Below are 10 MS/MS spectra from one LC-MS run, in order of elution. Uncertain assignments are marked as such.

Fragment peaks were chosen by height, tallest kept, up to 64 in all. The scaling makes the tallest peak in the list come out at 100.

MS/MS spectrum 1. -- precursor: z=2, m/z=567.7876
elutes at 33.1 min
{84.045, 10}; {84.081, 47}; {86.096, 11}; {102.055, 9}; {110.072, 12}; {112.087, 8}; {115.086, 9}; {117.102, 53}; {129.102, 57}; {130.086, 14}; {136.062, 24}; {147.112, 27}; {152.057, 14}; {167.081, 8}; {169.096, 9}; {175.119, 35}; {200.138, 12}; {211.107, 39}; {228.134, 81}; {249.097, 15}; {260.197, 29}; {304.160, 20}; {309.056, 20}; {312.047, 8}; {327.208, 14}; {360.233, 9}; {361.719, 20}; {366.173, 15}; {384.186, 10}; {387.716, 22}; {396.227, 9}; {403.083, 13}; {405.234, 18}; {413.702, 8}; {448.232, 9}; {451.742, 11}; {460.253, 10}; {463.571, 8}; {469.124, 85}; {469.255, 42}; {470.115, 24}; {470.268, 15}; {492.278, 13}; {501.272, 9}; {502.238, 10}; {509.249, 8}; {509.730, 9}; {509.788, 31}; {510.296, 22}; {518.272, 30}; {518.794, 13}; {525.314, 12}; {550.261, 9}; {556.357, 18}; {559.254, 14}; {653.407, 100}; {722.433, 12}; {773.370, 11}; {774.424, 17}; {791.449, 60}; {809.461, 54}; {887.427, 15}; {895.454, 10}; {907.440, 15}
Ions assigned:
653.407 → y6
228.134 → b2
129.102 → y1-H2O
809.461 → y8-H3PO4
84.081 → imm(K-NH3)
211.107 → b2-NH3
147.112 → y1
361.719 → y7-H3PO4++
556.357 → y5
405.234 → y8-H3PO4++
907.440 → y8
327.208 → y6++
130.086 → y1-NH3
518.794 → prec-H3PO4++
722.433 → y7-H3PO4
200.138 → a2
384.186 → b4-H3PO4
84.045 → imm(Q-NH3)
360.233 → y3
112.087 → imm(R-NH3)
509.249 → y9-H2O++
Match: VQSS(+79.97)PPVGRK (0.99)
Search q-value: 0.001

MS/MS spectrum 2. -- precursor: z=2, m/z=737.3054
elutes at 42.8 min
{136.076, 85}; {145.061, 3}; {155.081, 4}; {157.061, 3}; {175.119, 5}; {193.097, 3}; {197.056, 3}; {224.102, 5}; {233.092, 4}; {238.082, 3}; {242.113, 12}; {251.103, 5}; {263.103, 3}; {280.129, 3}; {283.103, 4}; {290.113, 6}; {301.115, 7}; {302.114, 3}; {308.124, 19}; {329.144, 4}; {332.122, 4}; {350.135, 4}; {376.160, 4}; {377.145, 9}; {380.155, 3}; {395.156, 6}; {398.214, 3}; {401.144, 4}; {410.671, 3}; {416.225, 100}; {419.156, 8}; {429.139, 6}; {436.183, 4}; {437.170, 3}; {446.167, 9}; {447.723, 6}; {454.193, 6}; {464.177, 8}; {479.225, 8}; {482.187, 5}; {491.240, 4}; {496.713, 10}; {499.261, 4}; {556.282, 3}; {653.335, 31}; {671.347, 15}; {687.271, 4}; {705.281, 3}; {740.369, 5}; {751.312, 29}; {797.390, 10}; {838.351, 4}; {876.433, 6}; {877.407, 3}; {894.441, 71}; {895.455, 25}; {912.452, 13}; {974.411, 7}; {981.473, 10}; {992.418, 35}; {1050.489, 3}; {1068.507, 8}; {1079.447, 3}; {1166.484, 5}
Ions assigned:
416.225 → y4
136.076 → imm(Y)
894.441 → y10-H3PO4
992.418 → y10
653.335 → y7-H3PO4
751.312 → y7
308.124 → b3
242.113 → internal SPG
981.473 → y11-H3PO4
797.390 → y9-H3PO4
496.713 → y10++
377.145 → b4-H2O
464.177 → b5-H2O
1068.507 → y12-H3PO4
974.411 → y10-H2O
447.723 → y10-H3PO4++
290.113 → b3-H2O
395.156 → b4
454.193 → a5
224.102 → internal SPG-H2O
740.369 → y8-H3PO4
482.187 → b5
1166.484 → y12
175.119 → y1
251.103 → internal YS
155.081 → internal PG
376.160 → y7++
838.351 → y8
233.092 → internal YS-H2O
329.144 → internal SSPG
491.240 → y11-H3PO4++
499.261 → y5-H3PO4
705.281 → b8-H2O
398.214 → y4-H2O
410.671 → y8-H2O++
145.061 → b2
556.282 → y6-H3PO4
1079.447 → y11
280.129 → a3
Match: SGYSSPGSPGT(+79.97)PGSR (0.98)
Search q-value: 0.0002

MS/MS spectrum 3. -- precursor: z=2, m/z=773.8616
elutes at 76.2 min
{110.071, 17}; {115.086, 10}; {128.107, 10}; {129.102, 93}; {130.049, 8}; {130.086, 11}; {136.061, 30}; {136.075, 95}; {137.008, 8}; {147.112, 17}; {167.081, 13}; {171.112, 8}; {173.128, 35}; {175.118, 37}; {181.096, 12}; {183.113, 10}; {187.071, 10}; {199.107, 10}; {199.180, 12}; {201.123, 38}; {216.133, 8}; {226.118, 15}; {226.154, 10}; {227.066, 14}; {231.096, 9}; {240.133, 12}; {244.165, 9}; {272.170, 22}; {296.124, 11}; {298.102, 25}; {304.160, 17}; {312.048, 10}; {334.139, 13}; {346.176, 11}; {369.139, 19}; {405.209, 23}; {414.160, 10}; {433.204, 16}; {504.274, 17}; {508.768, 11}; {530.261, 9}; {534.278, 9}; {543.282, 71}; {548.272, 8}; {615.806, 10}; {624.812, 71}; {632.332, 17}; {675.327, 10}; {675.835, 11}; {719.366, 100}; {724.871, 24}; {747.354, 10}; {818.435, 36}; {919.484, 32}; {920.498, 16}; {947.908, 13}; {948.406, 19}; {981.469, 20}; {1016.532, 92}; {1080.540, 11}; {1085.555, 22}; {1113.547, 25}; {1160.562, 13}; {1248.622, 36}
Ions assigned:
719.366 → y6
136.075 → imm(Y)
1016.532 → y9
543.282 → y10-H3PO4++
624.812 → y11-H3PO4++
201.123 → b2
175.118 → y1
818.435 → y7
1248.622 → y11-H3PO4
173.128 → a2
919.484 → y8
724.871 → prec-H3PO4++
405.209 → y3
1085.555 → y10-H3PO4
632.332 → y5
304.160 → y2
504.274 → y4
433.204 → b4-H3PO4
181.096 → internal PT-H2O
346.176 → b3-H2O
508.768 → y9++
183.113 → b2-H2O
199.107 → internal PT
530.261 → b5-H3PO4
231.096 → internal TE
171.112 → internal PT-CO
Match: VTYS(+79.97)PTVSQVTER (0.99)
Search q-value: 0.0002

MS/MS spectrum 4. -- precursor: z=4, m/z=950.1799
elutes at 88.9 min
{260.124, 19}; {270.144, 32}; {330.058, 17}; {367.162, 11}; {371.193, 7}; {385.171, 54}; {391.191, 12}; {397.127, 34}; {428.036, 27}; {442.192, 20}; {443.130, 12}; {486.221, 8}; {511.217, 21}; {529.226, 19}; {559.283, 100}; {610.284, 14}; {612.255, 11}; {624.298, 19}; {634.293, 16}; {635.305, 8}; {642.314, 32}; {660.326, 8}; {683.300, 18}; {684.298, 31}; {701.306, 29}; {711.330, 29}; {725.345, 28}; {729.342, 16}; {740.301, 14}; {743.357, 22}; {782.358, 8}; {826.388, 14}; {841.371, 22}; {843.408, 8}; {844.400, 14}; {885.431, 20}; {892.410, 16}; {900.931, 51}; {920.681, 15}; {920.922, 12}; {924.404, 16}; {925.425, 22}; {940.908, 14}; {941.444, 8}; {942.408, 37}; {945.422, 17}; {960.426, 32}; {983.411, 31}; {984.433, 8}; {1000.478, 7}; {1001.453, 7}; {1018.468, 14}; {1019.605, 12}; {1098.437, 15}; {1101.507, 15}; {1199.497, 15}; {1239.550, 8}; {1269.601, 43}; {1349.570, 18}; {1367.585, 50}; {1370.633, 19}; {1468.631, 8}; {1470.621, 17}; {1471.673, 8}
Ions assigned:
559.283 → y5
385.171 → internal PATD
1367.585 → y13
1269.601 → y13-H3PO4
942.408 → b11-H2O
642.314 → y6-H3PO4
960.426 → b11
270.144 → internal ATP
983.411 → y9
684.298 → y13++
701.306 → b8
841.371 → b10-H2O
442.192 → internal PATDG
885.431 → y9-H3PO4
1370.633 → y14-H3PO4
260.124 → b3
529.226 → internal PATDGS
683.300 → b8-H2O
1349.570 → y13-H2O
1470.621 → b17-H2O
1098.437 → y10
1101.507 → y11-H3PO4
1199.497 → y11
740.301 → y6
391.191 → y3
782.358 → y15-H2O++
635.305 → y13-H3PO4++
1468.631 → y14
1000.478 → y10-H3PO4
371.193 → y7-H3PO4++
Match: SATPATDGSATPATDGSVTPATDGSITPATDGSVT(+79.97)PATDR (0.85); else other (0.15)
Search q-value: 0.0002

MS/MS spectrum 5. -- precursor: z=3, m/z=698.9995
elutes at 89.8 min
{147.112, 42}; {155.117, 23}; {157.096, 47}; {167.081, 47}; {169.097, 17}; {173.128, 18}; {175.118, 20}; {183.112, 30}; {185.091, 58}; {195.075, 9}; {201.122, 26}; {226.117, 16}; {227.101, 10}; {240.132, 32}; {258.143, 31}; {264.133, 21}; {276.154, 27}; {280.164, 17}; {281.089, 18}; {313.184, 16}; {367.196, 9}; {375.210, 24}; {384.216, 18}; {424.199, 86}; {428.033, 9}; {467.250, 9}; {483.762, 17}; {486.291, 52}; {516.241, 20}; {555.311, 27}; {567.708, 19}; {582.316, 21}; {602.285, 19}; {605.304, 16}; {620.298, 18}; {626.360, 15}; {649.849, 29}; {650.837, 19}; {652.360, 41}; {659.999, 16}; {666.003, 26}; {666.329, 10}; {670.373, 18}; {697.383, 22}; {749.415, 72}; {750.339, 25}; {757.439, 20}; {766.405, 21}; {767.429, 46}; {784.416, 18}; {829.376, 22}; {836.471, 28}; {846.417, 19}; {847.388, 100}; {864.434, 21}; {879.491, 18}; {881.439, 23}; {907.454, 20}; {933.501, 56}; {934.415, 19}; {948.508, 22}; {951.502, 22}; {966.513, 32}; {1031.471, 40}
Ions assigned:
847.388 → y7
424.199 → y7++
749.415 → y7-H3PO4
185.091 → internal SP
933.501 → y9-H3PO4
486.291 → y4
157.096 → internal SP-CO
167.081 → internal SP-H2O
147.112 → y1
652.360 → y6-H3PO4
1031.471 → y9
966.513 → b10-H3PO4
258.143 → y2-H2O
183.112 → b2-H2O
555.311 → y5-H3PO4
276.154 → y2
201.122 → b2
750.339 → y6
375.210 → y7-H3PO4++
829.376 → y7-H2O
697.383 → b7
582.316 → b6-H2O
766.405 → b8-H2O
516.241 → y9++
934.415 → y8
173.128 → a2
281.089 → internal LS(+79.97)
879.491 → b9-H2O
784.416 → b8
483.762 → b10-H3PO4++
280.164 → b3-H2O
313.184 → internal PSK
666.329 → prec-H3PO4+++
367.196 → b4-H2O
467.250 → y9-H3PO4++
Match: LSPSKSPSLS(+79.97)PSPPS(+79.97)PLEK (0.80); else LS(+79.97)PSKSPSLSPSPPS(+79.97)PLEK (0.05); else LSPSKSPS(+79.97)LSPSPPS(+79.97)PLEK (0.05); else LSPSKS(+79.97)PSLSPSPPS(+79.97)PLEK (0.05)

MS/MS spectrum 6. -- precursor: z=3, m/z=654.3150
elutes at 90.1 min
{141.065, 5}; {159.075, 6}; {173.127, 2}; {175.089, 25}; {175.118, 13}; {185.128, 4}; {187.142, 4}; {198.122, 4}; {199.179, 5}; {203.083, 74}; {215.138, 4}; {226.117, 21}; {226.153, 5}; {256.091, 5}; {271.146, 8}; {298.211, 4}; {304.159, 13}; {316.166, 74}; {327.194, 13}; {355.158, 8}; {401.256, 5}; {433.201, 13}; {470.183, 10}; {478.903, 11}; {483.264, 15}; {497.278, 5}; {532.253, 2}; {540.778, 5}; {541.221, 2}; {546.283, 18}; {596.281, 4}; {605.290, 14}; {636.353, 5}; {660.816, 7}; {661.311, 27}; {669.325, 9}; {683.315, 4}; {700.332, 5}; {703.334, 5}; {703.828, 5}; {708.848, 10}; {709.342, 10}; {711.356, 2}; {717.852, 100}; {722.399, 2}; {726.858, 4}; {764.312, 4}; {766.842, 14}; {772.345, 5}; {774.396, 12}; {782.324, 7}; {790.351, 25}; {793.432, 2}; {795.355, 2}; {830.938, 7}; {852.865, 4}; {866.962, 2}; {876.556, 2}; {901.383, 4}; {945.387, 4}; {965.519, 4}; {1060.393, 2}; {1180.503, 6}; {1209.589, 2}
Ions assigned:
717.852 → y13-H3PO4++
316.166 → b3
203.083 → b2
175.089 → a2
226.117 → internal PQ
483.264 → y9-H3PO4++
766.842 → y13++
175.118 → y1
327.194 → y5++
774.396 → y14-H3PO4++
470.183 → internal PQED
669.325 → y12-H3PO4++
355.158 → internal PQE
830.938 → y15-H3PO4++
540.778 → y10-H3PO4++
636.353 → b6-H2O
965.519 → y9-H3PO4
198.122 → internal PQ-CO
298.211 → internal ALL
185.128 → internal AL
541.221 → internal PQEDA
1209.589 → y11-H3PO4
532.253 → y9++
722.399 → y6-H3PO4
793.432 → y7-H3PO4
Match: MALLPQEDATAS(+79.97)PPRQR (0.95)

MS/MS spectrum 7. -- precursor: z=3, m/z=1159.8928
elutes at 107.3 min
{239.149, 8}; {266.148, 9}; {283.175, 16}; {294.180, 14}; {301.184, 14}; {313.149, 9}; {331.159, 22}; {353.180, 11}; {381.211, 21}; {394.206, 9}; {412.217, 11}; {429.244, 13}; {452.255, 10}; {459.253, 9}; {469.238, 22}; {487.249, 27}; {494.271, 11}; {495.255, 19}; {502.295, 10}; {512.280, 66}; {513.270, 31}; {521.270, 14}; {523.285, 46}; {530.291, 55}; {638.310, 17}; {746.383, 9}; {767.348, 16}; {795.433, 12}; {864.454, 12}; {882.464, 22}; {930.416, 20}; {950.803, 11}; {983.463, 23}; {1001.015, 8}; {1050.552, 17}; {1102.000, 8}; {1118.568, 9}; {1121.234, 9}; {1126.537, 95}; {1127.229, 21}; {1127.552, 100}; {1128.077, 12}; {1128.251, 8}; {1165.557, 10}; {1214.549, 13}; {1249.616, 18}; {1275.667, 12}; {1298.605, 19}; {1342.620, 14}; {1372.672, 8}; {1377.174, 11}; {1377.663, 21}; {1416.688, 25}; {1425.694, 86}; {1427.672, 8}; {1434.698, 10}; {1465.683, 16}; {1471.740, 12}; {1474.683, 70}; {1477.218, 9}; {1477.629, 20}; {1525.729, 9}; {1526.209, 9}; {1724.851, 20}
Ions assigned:
1126.537 → y10
1425.694 → y27-H3PO4++
1474.683 → y27++
512.280 → b5-H2O
530.291 → b5
523.285 → y5
513.270 → b5-NH3
882.464 → b9
331.159 → internal TQT
381.211 → y3
1127.229 → prec-H3PO4+++
930.416 → y8
1477.629 → y13
1298.605 → y23++
1249.616 → y23-H3PO4++
1050.552 → b11
638.310 → y6
767.348 → y7
283.175 → b3-H2O
1465.683 → y27-H2O++
294.180 → y2
521.270 → internal PPASPA
301.184 → b3
1214.549 → y21++
429.244 → b4
795.433 → b8
864.454 → b9-H2O
1275.667 → b13
353.180 → internal PPAS
1377.174 → y26-H3PO4++
412.217 → b4-NH3
452.255 → y4
1165.557 → y21-H3PO4++
502.295 → a5
313.149 → internal TQT-H2O
459.253 → internal KTQT
266.148 → internal PPA
394.206 → internal PAPQ
1001.015 → b19++
1102.000 → y19++
Match: AKTQTPPASPAPQPTEERLPSS(+79.97)PVYEDAASFK (0.90); else AKTQTPPASPAPQPTEERLPS(+79.97)SPVYEDAASFK (0.10)
Organism: Macaca mulatta

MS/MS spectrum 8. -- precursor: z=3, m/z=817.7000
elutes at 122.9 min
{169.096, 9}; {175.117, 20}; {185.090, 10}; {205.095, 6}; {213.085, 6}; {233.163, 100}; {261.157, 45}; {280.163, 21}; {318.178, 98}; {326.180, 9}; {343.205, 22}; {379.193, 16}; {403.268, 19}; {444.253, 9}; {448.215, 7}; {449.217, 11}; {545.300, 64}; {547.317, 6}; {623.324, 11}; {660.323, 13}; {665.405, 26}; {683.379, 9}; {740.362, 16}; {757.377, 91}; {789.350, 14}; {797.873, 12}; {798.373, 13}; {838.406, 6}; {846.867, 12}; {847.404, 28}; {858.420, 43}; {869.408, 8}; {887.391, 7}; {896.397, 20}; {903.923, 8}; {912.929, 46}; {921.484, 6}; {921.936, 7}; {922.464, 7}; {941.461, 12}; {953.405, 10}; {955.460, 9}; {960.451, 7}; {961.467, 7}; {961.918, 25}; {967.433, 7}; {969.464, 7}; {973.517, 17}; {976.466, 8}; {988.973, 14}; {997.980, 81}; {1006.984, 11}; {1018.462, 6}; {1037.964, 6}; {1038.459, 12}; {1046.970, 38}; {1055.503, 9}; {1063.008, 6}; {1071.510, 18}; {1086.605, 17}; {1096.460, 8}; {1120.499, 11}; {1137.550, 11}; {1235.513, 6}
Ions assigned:
233.163 → a2
318.178 → b3
757.377 → y7
545.300 → y5
261.157 → b2
858.420 → y8
1046.970 → y19-H3PO4++
961.918 → y17-H3PO4++
343.205 → y3
896.397 → y16-H3PO4++
175.117 → y1
379.193 → y7++
789.350 → y14-H3PO4++
660.323 → y6
941.461 → y9-H3PO4
846.867 → y15-H3PO4++
449.217 → internal FGLM
1120.499 → y20-H3PO4++
185.090 → internal PD-CO
444.253 → y4
169.096 → internal PA
326.180 → y3-NH3
1096.460 → y10
213.085 → internal PD
205.095 → internal FG
1018.462 → y18-H3PO4++
Match: IFGLMVDRQS(+79.97)QGT(+79.97)TPDTTPAR (0.80); else IFGLMVDRQS(+79.97)QGTT(+79.97)PDTTPAR (0.15)

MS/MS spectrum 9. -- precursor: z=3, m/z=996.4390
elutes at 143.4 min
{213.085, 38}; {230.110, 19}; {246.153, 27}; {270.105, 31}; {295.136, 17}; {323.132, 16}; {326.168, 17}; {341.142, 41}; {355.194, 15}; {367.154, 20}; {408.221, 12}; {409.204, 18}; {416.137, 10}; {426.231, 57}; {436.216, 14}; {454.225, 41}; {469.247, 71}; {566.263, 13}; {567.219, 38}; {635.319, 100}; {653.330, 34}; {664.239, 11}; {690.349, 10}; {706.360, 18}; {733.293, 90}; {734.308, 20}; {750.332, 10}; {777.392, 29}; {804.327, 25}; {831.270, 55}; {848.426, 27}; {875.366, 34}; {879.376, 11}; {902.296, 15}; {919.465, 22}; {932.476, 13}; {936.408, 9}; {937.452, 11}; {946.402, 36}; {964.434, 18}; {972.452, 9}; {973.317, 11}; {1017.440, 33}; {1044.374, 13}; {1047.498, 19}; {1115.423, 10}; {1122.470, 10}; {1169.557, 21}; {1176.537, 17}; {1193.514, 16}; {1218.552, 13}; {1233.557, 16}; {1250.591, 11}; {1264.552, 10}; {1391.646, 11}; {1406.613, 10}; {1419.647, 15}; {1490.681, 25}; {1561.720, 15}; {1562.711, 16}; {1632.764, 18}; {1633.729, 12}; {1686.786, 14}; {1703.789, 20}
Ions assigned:
733.293 → y7-H3PO4
469.247 → y5-H3PO4
426.231 → a5
831.270 → y7
454.225 → b5
341.142 → b4
213.085 → internal PD
567.219 → y5
946.402 → y10-H3PO4
875.366 → y9-H3PO4
1017.440 → y11-H3PO4
270.105 → internal GPD
848.426 → b9
246.153 → y2
804.327 → y8-H3PO4
367.154 → y7-H3PO4++
326.168 → internal PDL
323.132 → b4-H2O
902.296 → y8
1686.786 → b17
436.216 → b5-H2O
1044.374 → y10
1218.552 → y24-H3PO4++
416.137 → y7++
1115.423 → y11
972.452 → b19++
Match: AGPDLPSLPSHALEDEGWAAAAPS(+79.97)PGS(+79.97)AR (0.90)
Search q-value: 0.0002 | Organism: Macaca mulatta

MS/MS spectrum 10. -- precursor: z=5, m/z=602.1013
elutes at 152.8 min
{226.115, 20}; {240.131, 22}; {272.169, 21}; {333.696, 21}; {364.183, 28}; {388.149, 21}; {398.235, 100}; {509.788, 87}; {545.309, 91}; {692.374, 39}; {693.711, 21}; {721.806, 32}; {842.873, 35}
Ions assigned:
398.235 → y4
545.309 → y11++
509.788 → y10++
721.806 → b12++
Match: VDSS(+79.97)VERHHLMAALGAYAAQRPPAPPGK (0.30); else VDS(+79.97)SVERHHLMAALGAYAAQRPPAPPGK (0.30); else other (0.40)

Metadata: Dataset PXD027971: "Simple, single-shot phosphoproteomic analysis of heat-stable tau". The study's record names Macaca mulatta and Rattus norvegicus. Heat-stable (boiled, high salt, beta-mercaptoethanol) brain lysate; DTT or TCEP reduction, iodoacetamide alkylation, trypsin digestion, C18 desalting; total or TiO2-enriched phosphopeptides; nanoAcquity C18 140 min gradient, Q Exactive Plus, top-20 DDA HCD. Experimental condition: material: dorsolateral prefrontal cortex; time: 25.3 years of age; age group: aged; extract: heat-stable fraction, TiO2 phosphopeptide enrichment. Peptides were generated by digestion with trypsin.